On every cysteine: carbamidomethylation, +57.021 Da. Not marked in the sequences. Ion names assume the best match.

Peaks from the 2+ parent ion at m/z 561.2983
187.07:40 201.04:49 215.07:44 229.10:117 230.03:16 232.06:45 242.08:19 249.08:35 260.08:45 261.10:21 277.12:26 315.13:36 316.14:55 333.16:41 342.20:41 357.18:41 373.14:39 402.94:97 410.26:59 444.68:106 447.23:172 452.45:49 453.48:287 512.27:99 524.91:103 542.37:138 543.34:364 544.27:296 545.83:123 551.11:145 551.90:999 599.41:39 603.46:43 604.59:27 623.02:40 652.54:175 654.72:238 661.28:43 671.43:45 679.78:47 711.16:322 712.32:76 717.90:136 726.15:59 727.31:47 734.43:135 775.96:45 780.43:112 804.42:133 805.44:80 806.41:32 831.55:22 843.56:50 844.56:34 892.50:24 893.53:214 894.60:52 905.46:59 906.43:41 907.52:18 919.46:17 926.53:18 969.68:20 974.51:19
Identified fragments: y3 at 410.26, y5 at 652.54, y6 at 780.43, y7 at 893.53, y7^2 at 447.23, b2 at 229.10, b3 at 342.20, b5 at 599.41, precursor-H2O^2 at 551.90, y7 isotope at 894.60
Peptide candidates:
  VELQELNDR[Label:13C(6)] (confidence 98%)
Modified residues: a heavy SILAC label on R9
Calculated mass: 1120.5820 Da
Intensity explained: 32%
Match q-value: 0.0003

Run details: The biological source of the sample is Homo sapiens. The sample: strain: Flp-In T-REx 293; material: cells; time: 3 h induction. The digesting enzyme was trypsin. The data come from LTQ Orbitrap Elite. Fragment m/z values are accurate only to about 0.5.